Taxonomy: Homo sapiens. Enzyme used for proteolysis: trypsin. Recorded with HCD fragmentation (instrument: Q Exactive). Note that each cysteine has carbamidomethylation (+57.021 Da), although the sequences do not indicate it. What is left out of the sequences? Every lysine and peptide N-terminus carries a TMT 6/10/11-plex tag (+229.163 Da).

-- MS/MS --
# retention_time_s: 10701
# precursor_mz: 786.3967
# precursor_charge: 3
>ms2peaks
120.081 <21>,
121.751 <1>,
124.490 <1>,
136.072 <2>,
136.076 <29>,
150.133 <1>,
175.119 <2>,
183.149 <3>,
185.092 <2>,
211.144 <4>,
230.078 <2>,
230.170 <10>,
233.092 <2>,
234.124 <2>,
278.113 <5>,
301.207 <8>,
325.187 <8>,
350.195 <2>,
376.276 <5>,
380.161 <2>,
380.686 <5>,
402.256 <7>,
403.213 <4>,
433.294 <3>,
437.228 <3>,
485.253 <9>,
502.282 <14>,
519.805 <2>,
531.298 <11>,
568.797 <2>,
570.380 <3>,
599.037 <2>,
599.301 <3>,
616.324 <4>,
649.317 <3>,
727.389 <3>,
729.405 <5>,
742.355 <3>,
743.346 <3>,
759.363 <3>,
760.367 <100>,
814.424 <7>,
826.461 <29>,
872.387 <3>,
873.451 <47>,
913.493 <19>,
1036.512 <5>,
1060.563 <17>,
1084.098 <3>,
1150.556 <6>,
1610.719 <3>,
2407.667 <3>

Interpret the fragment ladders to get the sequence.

The precursor m/z of 786.3967 at charge 3+ translates to a neutral mass of 2356.168 Da.

In the y series, reading runs from the C-terminus and begins at water plus a proton (19.018):
y 502.282: +483.264 = a stretch that the mass alone does not identify
y 616.324: +114.042 = N
y 729.405: +113.081 = L/I
y 826.461: +97.056 = P
y 913.493: +87.032 = S
y 1060.563: +147.070 = F
What remains between the final y ion and the whole peptide (MH+)? 1296.61 = a stretch that the mass alone does not identify

Reading the b ions from the N-terminus, with a proton (1.007) as the start:
b1 301.207: +300.200 = A with the terminal +229.16
b2 402.256: +101.049 = T
b3 531.298: +129.042 = E
b5 760.367: +229.069 = a gap, perhaps D + N
b6 873.451: +113.084 = L/I
b7 1036.512: +163.061 = Y
b8 1150.556: +114.044 = N

Joining the ladders at b 1150.556 and y 1060.563: 147.06 = F

The steps fix ATE{229.069}LYNFFSPLN{483.264}, where a mass stands for residues that they leave open. L is written for L/I.

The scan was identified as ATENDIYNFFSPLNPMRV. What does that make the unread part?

ND accounts for the 229.069 gap (calc. 229.070).
PMRV accounts for the 483.264 gap (calc. 483.263).
The whole peptide comes to 2356.172 Da, against 2356.168 measured.

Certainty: 99%
Ion assignments:
mz,ion
502.282,y4+
616.324,y5+ +N
729.405,y6+ +L
826.461,y7+ +P
913.493,y8+ +S
1060.563,y9+ +F
301.207,b1+ +A
402.256,b2+ +T
531.298,b3+ +E
760.367,b5+ +ND
873.451,b6+ +I
1036.512,b7+ +Y
1150.556,b8+ +N
485.253,y4-NH3+
599.301,y5-NH3+
742.355,b5-H2O+
743.346,b5-NH3+
183.149,internal-PL-CO
185.092,internal-SP
211.144,internal-PL
230.078,internal-ND
278.113,internal-YN
325.187,internal-PLN
120.081,imm F
136.076,imm Y
230.170,whole tag